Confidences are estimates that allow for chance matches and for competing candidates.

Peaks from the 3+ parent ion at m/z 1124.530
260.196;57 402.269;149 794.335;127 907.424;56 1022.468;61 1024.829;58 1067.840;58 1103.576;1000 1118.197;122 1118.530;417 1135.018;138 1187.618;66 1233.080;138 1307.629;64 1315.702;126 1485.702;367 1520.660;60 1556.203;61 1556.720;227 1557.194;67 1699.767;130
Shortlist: no reliable match
Precursor neutral mass: 3370.568 Da

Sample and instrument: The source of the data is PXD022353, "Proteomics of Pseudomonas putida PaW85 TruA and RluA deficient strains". Source species: Pseudomonas putida KT2440. Sample details: strain: PaW85 (KT2440 isogenic); material: whole cells; genotype: truA deletion; medium: M9 glucose + casamino acids; time: mid-log phase. The digest was prepared with trypsin. The instrument used was LTQ Orbitrap XL.